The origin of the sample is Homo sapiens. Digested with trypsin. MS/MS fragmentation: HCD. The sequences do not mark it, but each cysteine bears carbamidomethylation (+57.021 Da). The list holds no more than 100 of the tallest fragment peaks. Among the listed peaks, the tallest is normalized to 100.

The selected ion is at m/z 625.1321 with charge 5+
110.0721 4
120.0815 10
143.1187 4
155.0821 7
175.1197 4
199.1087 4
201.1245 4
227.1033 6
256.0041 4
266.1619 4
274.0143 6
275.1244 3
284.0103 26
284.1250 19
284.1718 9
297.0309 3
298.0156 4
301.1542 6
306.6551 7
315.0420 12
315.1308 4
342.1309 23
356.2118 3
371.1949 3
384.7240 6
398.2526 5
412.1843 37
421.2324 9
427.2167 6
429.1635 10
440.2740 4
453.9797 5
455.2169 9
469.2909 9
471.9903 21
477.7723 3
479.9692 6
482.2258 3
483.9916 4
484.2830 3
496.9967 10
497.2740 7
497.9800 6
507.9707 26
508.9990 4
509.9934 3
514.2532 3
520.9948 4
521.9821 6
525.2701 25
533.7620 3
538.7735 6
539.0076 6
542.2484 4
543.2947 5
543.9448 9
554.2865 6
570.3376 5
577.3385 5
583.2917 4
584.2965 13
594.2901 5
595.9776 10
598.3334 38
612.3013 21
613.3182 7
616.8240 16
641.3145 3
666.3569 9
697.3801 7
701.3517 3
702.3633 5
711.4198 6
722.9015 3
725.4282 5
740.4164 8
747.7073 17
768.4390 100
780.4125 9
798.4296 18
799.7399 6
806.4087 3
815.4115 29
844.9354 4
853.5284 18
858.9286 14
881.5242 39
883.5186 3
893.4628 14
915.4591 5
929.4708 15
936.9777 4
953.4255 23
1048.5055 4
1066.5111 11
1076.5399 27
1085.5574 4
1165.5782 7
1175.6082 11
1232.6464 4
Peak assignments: {"284.1718": "y2 +HK", "421.2324": "y3 +H", "584.2965": "y4 +Y", "697.3801": "y5 +I", "798.4296": "y6 +T", "929.4708": "y7 +M", "1076.5399": "y8 +F", "538.7735": "y8^2", "1175.6082": "y9 +V", "702.3633": "y11^2 +DI", "815.4115": "y13^2 +PE", "543.9448": "y13^3", "858.9286": "y14^2 +S", "747.7073": "y19^3", "398.2526": "b3 +RLQ", "469.2909": "b4 +A", "598.3334": "b5 +E", "711.4198": "b6 +L", "356.2118": "b6^2", "768.4390": "b7 +G", "384.7240": "b7^2", "881.5242": "b8 +I", "266.1619": "y2-H2O", "780.4125": "y6-H2O", "806.4087": "y13-H2O^2", "570.3376": "a5", "853.5284": "a8", "155.0821": "int(PG)", "199.1087": "int(PE-CO)", "201.1245": "int(IS)", "227.1033": "int(PE)", "275.1244": "int(HH)", "284.1250": "int(PGE)", "315.1308": "int(GEQ)", "342.1309": "int(PED)", "371.1949": "int(EQI)", "412.1843": "int(PGEQ)", "429.1635": "int(SPED)", "455.2169": "int(PEDI)", "525.2701": "int(PGEQI)", "554.2865": "int(PEDIV)", "612.3013": "int(PGEQIS)", "701.3517": "int(PEDIVF)", "110.0721": "imm(H)", "120.0815": "imm(F)"}
Leading candidate: RLQAELGIPGEQISPEDIVFMTIYHHK
Match confidence: 0.99
Molecular formula: C141H221N37O41S | Theoretical neutral mass: 3120.6066 Da | Intensity explained: 62% | Protein match: Isopentenyl-diphosphate delta-isomerase 2 (IDI2, Q9BXS1) | Organism: Homo sapiens | Measured neutral mass: 3120.624 Da | Order not shown by the fragments: R1-Q3, P9-I13, P15-E16, D17-I18, H26-K27